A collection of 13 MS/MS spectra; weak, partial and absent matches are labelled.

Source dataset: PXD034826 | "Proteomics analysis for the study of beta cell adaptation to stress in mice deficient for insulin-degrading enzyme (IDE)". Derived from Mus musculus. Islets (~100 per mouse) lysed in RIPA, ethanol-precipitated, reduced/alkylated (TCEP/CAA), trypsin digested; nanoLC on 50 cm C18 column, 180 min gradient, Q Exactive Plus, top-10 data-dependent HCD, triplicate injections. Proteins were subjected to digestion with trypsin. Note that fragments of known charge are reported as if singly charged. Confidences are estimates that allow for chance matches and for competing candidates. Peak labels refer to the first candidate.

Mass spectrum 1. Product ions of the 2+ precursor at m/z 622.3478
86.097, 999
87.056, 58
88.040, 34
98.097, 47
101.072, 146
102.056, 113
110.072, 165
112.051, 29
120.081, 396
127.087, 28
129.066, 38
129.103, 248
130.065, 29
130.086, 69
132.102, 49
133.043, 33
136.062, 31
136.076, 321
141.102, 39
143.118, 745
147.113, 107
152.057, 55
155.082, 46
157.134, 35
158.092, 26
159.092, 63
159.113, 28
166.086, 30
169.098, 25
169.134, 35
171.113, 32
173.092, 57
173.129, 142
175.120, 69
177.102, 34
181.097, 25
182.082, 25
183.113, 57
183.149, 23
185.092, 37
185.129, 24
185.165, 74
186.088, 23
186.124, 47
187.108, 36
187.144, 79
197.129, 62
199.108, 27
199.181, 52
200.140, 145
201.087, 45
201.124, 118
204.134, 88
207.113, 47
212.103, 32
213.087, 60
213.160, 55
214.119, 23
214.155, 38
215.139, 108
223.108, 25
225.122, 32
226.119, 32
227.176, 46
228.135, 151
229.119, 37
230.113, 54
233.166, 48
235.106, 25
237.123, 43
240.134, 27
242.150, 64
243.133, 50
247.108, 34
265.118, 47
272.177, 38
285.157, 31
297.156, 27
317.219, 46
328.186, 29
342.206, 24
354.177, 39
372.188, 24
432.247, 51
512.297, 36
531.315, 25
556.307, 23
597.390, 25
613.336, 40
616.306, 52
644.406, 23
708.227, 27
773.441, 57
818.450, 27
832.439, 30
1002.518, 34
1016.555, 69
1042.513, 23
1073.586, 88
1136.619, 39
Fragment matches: y1 147.113 | y2 204.134 | y3 317.219 | y4 432.247 | y5 531.315 | y7 773.441 | y10 1016.555 | y11 1073.586 | b1 171.113 | b2 228.135 | b3 285.157 | b4 372.188 | y1-H2O 129.103 | y1-NH3 130.086 | y2-H2O 186.124 | y2-NH3 187.108 | b4-H2O 354.177 | a1 143.118 | a2 200.140 | int LVD 328.186 | Imm-L/I 86.097 | Imm-D 88.040 | Imm-E 102.056
Match: [Carbamidomethyl]-LGGSVELVDIGK (0.85); other (0.15)
Calculated mass: 1242.6820 Da | Precursor mass error: -0.7 ppm | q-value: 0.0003 | Measured neutral mass: 1242.681 Da | Stretches of unproven order: E6-L7

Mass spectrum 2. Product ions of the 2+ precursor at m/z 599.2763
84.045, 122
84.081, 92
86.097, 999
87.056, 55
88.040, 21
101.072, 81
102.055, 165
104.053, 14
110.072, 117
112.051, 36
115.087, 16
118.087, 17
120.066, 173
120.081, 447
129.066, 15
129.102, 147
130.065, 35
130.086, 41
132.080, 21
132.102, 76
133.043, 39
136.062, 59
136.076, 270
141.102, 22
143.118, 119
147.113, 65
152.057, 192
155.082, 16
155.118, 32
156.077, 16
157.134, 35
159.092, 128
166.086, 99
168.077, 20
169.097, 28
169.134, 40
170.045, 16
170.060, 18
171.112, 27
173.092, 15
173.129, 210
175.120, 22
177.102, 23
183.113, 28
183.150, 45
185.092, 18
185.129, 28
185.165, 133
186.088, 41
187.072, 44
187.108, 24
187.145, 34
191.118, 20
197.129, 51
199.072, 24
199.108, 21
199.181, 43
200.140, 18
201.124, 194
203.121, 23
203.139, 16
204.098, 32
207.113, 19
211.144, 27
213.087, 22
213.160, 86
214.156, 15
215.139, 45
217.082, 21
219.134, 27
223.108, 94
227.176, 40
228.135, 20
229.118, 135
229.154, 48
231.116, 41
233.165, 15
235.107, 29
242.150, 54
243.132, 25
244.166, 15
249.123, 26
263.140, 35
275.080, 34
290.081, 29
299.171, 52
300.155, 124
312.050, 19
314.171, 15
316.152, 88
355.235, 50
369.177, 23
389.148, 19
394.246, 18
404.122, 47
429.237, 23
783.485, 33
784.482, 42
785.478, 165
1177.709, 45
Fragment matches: y1 120.066 | y2 219.134 | b2 201.124 | b3 316.152 | b4 429.237 | y1-H2O 102.055 | b2-H2O 183.113 | a2 173.129 | int C[Carbamidomethyl]EV 389.148 | int NC[Carbamidomethyl]E 404.122 | Imm-E-H2O 84.045 | Imm-L/I 86.097 | Imm-N 87.056 | Imm-D 88.040 | Imm-F 120.081 | Imm-C(cam) 133.043
Match: SLDLFNC[Carbamidomethyl]EVT (0.45); other (0.55)
Measured neutral mass: 1196.538 Da

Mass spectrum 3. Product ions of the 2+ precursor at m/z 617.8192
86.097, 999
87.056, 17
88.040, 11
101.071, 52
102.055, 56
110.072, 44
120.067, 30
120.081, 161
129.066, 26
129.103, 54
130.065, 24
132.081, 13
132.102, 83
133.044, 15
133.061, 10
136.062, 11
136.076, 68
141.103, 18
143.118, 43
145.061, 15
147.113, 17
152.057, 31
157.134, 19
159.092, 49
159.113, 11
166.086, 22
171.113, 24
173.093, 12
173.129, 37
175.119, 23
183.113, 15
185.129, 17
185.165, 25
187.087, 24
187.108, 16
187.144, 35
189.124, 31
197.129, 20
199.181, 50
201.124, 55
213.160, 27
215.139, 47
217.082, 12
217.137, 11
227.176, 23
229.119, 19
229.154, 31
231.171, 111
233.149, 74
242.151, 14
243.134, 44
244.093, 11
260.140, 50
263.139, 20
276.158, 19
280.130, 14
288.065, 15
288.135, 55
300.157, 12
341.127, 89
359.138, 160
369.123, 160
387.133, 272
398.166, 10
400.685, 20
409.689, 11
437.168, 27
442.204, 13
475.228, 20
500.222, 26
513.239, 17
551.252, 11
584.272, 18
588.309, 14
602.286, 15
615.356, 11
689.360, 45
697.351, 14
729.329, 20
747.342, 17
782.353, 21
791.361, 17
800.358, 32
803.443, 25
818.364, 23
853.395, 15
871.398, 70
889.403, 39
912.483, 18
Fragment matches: y1 120.067 | y2 233.149 | b2 288.135 | b7 747.342 | b8 818.364 | b9 889.403 | y1-H2O 102.055 | y2-H2O 215.139 | b4-H2O 442.204 | b5-H2O 513.239 | b7-H2O 729.329 | b8-H2O 800.358 | b9-H2O 871.398 | a2 260.140 | Imm-L/I 86.097 | Imm-D 88.040 | Imm-W 159.092
Match: TWTAADTAALIT (0.80); other (0.20)
Measured neutral mass: 1233.624 Da

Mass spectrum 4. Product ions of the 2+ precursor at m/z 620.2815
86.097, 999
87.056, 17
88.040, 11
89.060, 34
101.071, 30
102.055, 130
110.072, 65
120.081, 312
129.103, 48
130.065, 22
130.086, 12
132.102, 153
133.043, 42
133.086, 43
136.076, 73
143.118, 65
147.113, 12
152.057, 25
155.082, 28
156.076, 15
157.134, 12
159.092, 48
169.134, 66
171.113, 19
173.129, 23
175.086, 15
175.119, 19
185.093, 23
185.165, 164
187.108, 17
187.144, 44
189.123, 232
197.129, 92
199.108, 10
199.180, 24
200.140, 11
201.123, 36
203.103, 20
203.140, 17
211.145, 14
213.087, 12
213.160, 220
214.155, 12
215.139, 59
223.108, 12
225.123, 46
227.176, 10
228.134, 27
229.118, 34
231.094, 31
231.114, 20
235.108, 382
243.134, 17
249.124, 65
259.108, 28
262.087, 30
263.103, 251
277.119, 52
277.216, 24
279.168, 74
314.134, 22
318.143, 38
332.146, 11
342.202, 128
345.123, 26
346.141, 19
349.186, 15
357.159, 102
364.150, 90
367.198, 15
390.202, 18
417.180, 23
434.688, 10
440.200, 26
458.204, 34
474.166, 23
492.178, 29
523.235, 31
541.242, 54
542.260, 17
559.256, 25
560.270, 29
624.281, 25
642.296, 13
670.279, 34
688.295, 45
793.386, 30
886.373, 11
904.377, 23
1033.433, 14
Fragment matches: y2 189.123 | b2 263.103 | b3 364.150 | b5 560.270 | y2-H2O 171.113 | b3-H2O 346.141 | b5-H2O 542.260 | b8-H2O 904.377 | b9-H2O 1033.433 | a1 88.040 | a2 235.108 | int PV-CO 169.134 | int TT-H2O 185.093 | int PV 197.129 | int TP 199.108 | int TT 203.103 | int EL-CO 215.139 | int EL-H2O 225.123 | int FT-H2O 231.114 | int EL 243.134 | int FT 249.124 | int C[Carbamidomethyl]T 262.087 | int TTE-H2O 314.134 | int TTE 332.146 | int PVC[Carbamidomethyl] 357.159 | int TPVC[Carbamidomethyl] 458.204 | int C[Carbamidomethyl]TTE 492.178 | int PVC[Carbamidomethyl]TT 559.256 | int PVC[Carbamidomethyl]TTE 688.295 | Imm-L/I 86.097 | Imm-E 102.055 | Imm-F 120.081 | Imm-C(cam) 133.043
Match: DFTPVC[Carbamidomethyl]TTELG (0.55); other (0.45)
Measured neutral mass: 1238.548 Da

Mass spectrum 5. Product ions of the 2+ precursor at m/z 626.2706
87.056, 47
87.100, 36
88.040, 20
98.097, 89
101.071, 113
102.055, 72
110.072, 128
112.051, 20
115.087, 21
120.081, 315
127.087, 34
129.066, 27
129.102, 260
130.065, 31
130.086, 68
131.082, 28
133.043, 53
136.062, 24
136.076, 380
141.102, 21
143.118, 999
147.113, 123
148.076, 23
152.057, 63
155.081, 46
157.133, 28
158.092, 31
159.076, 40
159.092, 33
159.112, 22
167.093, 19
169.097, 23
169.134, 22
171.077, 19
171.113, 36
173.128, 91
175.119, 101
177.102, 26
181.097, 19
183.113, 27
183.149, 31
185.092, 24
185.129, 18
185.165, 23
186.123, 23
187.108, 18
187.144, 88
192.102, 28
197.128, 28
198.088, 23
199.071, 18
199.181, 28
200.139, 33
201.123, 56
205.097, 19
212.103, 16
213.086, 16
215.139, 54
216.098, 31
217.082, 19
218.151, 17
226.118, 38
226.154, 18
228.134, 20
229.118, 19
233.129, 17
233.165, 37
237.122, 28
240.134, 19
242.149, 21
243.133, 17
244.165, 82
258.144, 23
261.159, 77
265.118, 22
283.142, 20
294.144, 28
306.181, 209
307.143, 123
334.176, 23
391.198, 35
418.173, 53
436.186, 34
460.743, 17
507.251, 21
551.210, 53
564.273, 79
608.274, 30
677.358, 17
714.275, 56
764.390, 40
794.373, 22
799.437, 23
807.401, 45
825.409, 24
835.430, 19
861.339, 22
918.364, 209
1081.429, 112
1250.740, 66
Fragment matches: y1 147.113 | y2 307.143 | y3 436.186 | y4 551.210 | y5 714.275 | y6 861.339 | y7 918.364 | y8 1081.429 | b1 171.113 | b2 334.176 | b3 391.198 | y1-H2O 129.102 | y1-NH3 130.086 | y3-H2O 418.173 | a1 143.118 | a2 306.181 | int GF-CO 177.102 | int GF 205.097 | Imm-D 88.040 | Imm-E 102.055 | Imm-F 120.081 | Imm-C(cam) 133.043 | Imm-Y 136.076
Match: [Carbamidomethyl]-IYGFYDEC[Carbamidomethyl]K (0.90)
Calculated mass: 1250.5278 Da | Precursor mass error: -0.9 ppm | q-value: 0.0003 | Measured neutral mass: 1250.527 Da | Stretches of unproven order: none

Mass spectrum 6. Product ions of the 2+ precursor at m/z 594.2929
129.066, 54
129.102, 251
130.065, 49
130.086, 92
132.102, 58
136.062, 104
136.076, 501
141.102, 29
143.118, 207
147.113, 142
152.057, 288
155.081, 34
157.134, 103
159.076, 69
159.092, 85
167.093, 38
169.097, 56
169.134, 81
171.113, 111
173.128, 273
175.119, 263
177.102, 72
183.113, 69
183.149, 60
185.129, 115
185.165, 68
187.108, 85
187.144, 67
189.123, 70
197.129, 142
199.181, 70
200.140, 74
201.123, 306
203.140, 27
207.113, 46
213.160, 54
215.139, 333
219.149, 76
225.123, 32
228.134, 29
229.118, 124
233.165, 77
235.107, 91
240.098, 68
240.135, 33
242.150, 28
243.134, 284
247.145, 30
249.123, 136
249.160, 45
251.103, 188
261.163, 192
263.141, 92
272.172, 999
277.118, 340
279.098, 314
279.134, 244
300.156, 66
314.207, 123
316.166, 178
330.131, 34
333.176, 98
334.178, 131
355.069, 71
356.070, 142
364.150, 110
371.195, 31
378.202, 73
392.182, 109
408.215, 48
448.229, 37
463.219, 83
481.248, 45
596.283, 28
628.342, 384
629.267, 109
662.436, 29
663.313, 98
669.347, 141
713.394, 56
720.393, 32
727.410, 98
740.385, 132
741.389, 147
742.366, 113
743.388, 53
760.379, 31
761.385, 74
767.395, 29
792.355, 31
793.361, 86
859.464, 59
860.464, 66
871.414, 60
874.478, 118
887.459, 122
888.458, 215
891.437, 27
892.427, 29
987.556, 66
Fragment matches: y2 189.123 | b2 185.129 | b3 300.156 | b6 629.267 | b7 742.366 | b8 871.414 | y2-H2O 171.113 | a2 157.134
Match: LADDVDLEQVA (0.65); other (0.35)
Measured neutral mass: 1186.571 Da

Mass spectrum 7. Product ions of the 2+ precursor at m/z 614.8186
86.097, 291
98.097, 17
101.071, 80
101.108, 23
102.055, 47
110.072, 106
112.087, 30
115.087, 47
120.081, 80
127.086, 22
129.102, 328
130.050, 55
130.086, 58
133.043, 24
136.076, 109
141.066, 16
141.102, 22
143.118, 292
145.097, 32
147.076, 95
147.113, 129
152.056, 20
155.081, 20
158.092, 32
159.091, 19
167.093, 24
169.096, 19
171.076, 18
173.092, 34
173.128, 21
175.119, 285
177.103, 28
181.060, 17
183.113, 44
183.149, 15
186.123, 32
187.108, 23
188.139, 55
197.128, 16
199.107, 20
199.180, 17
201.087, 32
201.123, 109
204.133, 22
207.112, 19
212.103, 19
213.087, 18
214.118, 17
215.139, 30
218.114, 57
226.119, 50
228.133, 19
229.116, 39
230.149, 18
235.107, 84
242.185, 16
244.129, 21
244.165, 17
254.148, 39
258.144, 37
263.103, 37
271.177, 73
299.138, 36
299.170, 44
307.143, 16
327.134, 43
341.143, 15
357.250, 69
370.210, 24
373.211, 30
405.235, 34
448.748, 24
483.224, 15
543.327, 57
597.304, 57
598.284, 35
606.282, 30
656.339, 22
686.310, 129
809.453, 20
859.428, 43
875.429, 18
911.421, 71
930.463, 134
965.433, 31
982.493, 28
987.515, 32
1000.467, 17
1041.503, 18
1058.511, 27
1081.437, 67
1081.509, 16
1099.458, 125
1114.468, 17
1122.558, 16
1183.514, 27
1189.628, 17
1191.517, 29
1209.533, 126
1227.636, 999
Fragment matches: y1 175.119 | y8 859.428 | y9 930.463 | y10 1058.511 | b2 299.170 | b3 370.210 | y1-NH3 158.092 | y6-NH3 656.339 | y10-NH3 1041.503 | a1 143.118 | a2 271.177 | Imm-L/I 86.097 | Imm-Q 101.071 | Imm-E 102.055 | Imm-R-NH3 112.087
Match: [Carbamidomethyl]-IQAGEVSQPSR (0.35); other (0.65)
Measured neutral mass: 1227.623 Da

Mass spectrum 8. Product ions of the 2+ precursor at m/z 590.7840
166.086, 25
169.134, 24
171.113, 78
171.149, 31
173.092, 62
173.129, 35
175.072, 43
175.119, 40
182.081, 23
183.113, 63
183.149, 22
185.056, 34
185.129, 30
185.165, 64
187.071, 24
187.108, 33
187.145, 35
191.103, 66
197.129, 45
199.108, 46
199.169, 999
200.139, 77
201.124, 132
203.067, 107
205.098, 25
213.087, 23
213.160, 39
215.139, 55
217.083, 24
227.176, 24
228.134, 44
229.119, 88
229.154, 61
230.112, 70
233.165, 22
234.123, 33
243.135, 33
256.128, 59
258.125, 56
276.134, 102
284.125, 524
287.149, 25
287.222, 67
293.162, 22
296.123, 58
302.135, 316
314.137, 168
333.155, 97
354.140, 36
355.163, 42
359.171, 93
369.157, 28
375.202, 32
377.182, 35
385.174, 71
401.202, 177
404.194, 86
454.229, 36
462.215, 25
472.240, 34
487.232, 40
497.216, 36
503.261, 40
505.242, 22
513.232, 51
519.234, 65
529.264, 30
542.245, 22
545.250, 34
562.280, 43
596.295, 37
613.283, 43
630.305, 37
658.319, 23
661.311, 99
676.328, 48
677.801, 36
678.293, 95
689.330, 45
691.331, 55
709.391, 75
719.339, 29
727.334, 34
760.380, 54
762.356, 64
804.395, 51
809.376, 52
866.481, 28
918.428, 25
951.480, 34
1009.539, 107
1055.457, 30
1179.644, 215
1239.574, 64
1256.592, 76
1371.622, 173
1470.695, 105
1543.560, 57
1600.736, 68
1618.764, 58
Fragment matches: y2 191.103 | y3 377.182 | y4 505.242 | b2 203.067 | b3 302.135 | b4 401.202 | b5 472.240 | b6 529.264 | b7 676.328 | b8 804.395 | y2-H2O 173.092 | y3-H2O 359.171 | y4-H2O 487.232 | y7-H2O 762.356 | b2-H2O 185.056 | b3-H2O 284.125 | b5-H2O 454.229 | b7-H2O 658.319 | a2 175.072 | int VAG 228.134 | int AGF 276.134 | int GFQ 333.155 | int VAGF 375.202 | int AGFQ 404.194 | int FQW 462.215 | int GFQW 519.234
Match: DSVVAGFQWAT (0.99)
Calculated mass: 1179.5560 Da | Precursor mass error: -2.2 ppm | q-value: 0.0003 | Measured neutral mass: 1179.553 Da | Specificity: one end was not made by the enzyme | Stretches of unproven order: D1-S2, A10-T11

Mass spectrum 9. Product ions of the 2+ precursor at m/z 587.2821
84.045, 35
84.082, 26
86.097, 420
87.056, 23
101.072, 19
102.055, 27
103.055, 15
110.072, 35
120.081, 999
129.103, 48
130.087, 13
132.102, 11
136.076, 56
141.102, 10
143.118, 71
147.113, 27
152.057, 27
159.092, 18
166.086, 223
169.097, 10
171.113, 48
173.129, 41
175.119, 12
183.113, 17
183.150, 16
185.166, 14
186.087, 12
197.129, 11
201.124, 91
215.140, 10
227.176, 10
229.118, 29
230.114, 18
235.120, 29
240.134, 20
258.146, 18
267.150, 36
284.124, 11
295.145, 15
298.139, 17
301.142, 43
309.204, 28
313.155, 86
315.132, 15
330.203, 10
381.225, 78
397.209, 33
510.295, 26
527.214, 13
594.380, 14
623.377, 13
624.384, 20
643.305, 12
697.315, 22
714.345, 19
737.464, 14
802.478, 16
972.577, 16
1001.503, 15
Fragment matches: y1 166.086 | y2 313.155 | b2 171.113 | b7 643.305 | b8 714.345 | y2-H2O 295.145 | b8-NH3 697.315 | a2 143.118 | int AN 186.087 | int TGA 230.114 | int ANE 315.132 | Imm-E-H2O 84.045 | Imm-N 87.056 | Imm-E 102.055 | Imm-F 120.081
Match: AVANETGAFFF (0.99)
Calculated mass: 1172.5502 Da | Precursor mass error: -0.5 ppm | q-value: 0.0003 | Measured neutral mass: 1172.550 Da | Specificity: one end was not made by the enzyme | Stretches of unproven order: A1-V2, A3-G7

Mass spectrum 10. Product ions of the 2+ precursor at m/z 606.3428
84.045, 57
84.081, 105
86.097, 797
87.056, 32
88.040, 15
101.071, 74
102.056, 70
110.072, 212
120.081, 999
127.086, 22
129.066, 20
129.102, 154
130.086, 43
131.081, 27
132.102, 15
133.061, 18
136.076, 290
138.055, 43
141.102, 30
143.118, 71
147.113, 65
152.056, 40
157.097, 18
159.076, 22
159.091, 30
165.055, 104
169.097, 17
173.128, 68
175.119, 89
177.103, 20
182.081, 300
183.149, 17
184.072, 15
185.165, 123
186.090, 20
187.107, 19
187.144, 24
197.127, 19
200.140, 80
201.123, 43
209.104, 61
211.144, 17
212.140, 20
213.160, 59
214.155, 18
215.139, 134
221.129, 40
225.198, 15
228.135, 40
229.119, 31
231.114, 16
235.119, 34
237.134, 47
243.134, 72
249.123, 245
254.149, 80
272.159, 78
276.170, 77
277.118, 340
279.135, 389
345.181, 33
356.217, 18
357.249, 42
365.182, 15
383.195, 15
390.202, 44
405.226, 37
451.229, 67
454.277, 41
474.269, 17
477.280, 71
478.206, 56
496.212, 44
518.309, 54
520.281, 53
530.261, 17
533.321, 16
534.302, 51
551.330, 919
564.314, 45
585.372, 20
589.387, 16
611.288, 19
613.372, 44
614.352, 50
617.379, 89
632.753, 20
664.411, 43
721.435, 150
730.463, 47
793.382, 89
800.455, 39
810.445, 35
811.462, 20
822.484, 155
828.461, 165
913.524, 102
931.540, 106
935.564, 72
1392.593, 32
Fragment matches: y1 182.081 | b2 169.097 | b4 405.226 | b5 518.309 | b6 617.379 | b7 730.463 | b10 931.540 | b10-H2O 913.524 | a2 141.102 | a6 589.387 | Imm-L/I 86.097 | Imm-H 110.072 | Imm-Y 136.076
Match: APHVLVLGSGVY (0.80); other (0.20)
Measured neutral mass: 1210.671 Da

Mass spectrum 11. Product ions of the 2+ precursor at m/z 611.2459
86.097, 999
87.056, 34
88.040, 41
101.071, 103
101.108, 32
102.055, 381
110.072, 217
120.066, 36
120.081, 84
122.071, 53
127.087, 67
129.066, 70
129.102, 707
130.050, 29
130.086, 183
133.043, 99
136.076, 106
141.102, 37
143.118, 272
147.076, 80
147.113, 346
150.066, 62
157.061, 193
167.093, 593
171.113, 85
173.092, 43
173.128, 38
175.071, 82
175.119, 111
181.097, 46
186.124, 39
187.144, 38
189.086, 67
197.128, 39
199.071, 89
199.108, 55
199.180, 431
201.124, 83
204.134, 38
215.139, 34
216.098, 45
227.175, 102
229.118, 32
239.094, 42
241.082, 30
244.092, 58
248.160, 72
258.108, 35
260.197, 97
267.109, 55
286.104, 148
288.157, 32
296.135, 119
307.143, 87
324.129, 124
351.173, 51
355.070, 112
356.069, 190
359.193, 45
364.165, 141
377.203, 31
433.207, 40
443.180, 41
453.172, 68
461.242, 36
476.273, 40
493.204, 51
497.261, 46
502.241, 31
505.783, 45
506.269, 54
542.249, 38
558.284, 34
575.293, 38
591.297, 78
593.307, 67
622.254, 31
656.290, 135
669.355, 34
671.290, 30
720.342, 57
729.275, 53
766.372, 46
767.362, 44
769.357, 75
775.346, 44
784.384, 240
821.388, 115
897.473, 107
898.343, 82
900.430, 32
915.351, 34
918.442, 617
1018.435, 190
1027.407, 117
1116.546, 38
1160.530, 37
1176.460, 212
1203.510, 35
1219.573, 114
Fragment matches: y1 147.113 | y2 307.143 | y3 364.165 | y4 493.204 | y5 622.254 | y8 1027.407 | b2 324.129 | b3 453.172 | b5 729.275 | b7 915.351 | y1-H2O 129.102 | y1-NH3 130.086 | a1 167.093 | a2 296.135 | Imm-K 101.108 | Imm-E 102.055 | Imm-H 110.072 | Imm-F 120.081 | Imm-C(cam) 133.043
Match: [Carbamidomethyl]-HEEFEEGC[Carbamidomethyl]K (0.55); H[Carbamidomethyl]EEFEEGC[Carbamidomethyl]K (0.20); other (0.25)
Too few site-determining ions to place the modification firmly.
Measured neutral mass: 1220.477 Da

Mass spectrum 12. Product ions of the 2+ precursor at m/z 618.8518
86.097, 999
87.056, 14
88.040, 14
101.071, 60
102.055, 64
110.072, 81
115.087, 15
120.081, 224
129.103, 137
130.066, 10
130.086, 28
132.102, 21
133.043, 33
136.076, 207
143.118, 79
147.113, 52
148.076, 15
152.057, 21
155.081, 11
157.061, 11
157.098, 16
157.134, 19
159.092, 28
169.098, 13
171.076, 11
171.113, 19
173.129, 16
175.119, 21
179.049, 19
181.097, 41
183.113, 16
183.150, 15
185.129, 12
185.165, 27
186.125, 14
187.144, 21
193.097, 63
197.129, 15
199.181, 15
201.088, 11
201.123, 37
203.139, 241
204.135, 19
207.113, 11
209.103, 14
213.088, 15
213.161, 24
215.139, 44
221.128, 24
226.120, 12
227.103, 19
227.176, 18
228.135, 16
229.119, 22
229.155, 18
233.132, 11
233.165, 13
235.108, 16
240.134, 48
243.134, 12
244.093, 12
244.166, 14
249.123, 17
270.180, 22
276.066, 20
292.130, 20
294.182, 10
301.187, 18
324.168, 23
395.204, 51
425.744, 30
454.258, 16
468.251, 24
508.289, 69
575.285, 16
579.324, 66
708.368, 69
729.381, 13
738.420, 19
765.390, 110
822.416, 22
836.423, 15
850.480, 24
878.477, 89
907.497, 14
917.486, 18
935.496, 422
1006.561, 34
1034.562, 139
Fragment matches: y2 203.139 | b3 324.168 | b4 395.204 | b5 508.289 | b6 579.324 | b7 708.368 | b8 765.390 | b9 878.477 | b10 935.496 | b10^2 468.251 | b11 1034.562 | y2-H2O 185.129 | b2-H2O 169.098 | b10-H2O 917.486 | a9 850.480 | a10 907.497 | int GV-CO 129.103 | int GL-CO 143.118 | int GV 157.098 | int GL 171.113 | int VI-CO 185.165 | int AE 201.088 | int HA 209.103 | int VI 213.161 | int GLG 228.135 | int LGV 270.180 | Imm-L/I 86.097 | Imm-E 102.055 | Imm-H 110.072
Match: VSHALAEGLGVIA (0.99)
Calculated mass: 1235.6874 Da | Precursor mass error: +1.3 ppm | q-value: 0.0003 | Measured neutral mass: 1235.689 Da | Specificity: one end was not made by the enzyme | Stretches of unproven order: V1-H3, I12-A13

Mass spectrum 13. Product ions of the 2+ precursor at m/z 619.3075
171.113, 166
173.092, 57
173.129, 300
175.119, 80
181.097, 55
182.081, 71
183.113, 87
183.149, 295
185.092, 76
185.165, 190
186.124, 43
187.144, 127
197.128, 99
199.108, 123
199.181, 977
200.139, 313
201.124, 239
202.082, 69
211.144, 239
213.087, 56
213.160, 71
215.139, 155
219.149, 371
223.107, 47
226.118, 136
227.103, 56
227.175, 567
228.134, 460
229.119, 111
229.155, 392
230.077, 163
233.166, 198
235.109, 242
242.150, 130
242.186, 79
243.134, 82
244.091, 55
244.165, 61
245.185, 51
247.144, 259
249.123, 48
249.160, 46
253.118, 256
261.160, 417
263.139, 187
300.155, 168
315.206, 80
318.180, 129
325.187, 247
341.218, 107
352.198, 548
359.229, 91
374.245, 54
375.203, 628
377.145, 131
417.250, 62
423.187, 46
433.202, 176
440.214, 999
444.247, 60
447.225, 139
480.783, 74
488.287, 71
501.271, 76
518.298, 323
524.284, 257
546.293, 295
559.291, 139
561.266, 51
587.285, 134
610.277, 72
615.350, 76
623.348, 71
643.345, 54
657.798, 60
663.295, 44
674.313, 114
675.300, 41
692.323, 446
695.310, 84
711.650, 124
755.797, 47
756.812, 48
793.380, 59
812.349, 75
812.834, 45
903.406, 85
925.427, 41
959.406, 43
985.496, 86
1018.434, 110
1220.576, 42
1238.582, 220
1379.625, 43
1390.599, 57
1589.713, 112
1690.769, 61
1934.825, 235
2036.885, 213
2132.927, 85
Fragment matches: y2 253.118 | y6 692.323 | b2 247.144 | b5 546.293 | b6 643.345 | b9 985.496 | y2-H2O 235.109 | y6-H2O 674.313 | y6-NH3 675.300 | a2 219.149 | a5 518.298 | a6 615.350
Match: FVEGLPINDFS (0.80); other (0.20)
Measured neutral mass: 1236.600 Da